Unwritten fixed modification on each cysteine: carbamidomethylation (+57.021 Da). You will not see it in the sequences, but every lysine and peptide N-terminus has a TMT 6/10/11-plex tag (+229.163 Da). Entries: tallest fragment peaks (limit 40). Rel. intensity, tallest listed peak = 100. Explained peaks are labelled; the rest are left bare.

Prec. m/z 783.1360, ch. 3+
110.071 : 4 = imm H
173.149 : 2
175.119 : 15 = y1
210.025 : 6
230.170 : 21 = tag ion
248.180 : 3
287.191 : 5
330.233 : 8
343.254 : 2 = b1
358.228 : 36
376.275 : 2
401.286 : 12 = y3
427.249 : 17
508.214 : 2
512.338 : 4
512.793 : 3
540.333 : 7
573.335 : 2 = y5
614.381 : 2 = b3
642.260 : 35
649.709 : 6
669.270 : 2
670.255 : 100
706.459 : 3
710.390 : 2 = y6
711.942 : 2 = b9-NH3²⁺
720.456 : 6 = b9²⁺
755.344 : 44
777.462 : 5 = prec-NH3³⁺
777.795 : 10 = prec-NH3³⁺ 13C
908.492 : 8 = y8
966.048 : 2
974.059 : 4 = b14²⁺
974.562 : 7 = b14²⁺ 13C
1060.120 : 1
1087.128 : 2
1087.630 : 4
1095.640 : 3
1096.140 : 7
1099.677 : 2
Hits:
* LRDNGLLAKPTHGDIIR: very likely, 90%
PTMs: only the fixed ones
Calculated mass: 2346.3901 Da
Precursor mass error: -1.7 ppm
Cleavages seen: 7 of 16
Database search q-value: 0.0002
Protein: Ornithine aminotransferase, mitochondrial (Oat, P29758)
Residues: 397-413
Measured neutral mass: 2346.386 Da
Order taken from the database: R2-D3, N4-K9, P10-T11, G13-D14

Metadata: The material is from Mus musculus. Conditions of this sample: material: primary lung fibroblasts; tmt channels: control, hypoosmotic, hyperosmotic, low temperature, high temperature (duplicates) mixed in one run. Proteolysis: trypsin. Recorded with HCD fragmentation (instrument: Q Exactive).